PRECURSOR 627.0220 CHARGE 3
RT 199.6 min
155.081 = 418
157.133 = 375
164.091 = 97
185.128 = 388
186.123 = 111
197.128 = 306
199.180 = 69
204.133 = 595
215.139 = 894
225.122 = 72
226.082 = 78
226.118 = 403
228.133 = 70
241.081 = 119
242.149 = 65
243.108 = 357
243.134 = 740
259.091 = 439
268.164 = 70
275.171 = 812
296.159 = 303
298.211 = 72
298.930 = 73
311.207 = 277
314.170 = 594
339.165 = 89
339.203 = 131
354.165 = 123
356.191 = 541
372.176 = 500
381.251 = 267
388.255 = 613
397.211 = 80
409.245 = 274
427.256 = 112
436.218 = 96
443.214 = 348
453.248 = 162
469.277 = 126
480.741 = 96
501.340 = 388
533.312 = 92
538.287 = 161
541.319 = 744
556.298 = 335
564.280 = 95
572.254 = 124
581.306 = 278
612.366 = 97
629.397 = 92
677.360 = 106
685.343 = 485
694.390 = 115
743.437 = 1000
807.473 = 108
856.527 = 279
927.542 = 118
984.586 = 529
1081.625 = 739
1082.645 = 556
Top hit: EIALEELPGAINQILAGK (prob. 99%)
Mods: none | Calculated mass: 1878.0462 Da | Explained intensity: 84% | Bonds covered: 14 of 17 | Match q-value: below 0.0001 | Organism: Pseudomonas aeruginosa | Order not fixed by the main ion series: E1-I2, G9-A10, G17-K18
Marked peaks: 204.133 (y(2)) | 275.171 (y(3)) | 388.255 (y(4)) | 501.340 (y(5)) | 629.397 (y(6)) | 743.437 (y(7)) | 856.527 (y(8)) | 984.586 (y(10)) | 1081.625 (y(11)) | 541.319 (y(11)²⁺) | 243.134 (b(2)) | 314.170 (b(3)) | 427.256 (b(4)) | 556.298 (b(5)) | 685.343 (b(6)) | 186.123 (y(2)-H2O) | 612.366 (y(6)-NH3) | 225.122 (b(2)-H2O) | 296.159 (b(3)-H2O) | 409.245 (b(4)-H2O) | 538.287 (b(5)-H2O) | 215.139 (a(2)) | 155.081 (PG internal) | 157.133 (IA-CO internal) | 185.128 (IA internal) | 226.118 (PGA internal) | 228.133 (IN internal) | 241.081 (EE-H2O internal) | 242.149 (QI internal) | 243.108 (NQ internal) | 259.091 (EE internal) | 268.164 (LPG internal) | 298.211 (IAL internal) | 339.203 (LPGA internal) | 354.165 (LEE-H2O internal) | 356.191 (INQ internal) | 372.176 (LEE internal) | 397.211 (ELPG internal) | 443.214 (ALEE internal) | 453.248 (PGAIN internal) | 469.277 (INQI internal) | 581.306 (PGAINQ internal)

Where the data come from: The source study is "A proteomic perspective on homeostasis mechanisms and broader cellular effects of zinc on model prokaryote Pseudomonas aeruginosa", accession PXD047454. Sample source (organism): Pseudomonas aeruginosa PAO1. Proteomic study of how zinc availability affects Pseudomonas aeruginosa, comparing cultures grown in M9 minimal medium with or without 14.2 µM added Zn2+. Strain MPAO1 and a cntM knockout unable to make the zinc-complexing metabolite pseudopaline were used, with biological triplicates analysed by both DDA and DIA. The sample: material: cells; medium: M9 minimal medium; time: 16 h (mid-log phase). Peptides were produced with trypsin as the protease. These spectra were measured on Q Exactive.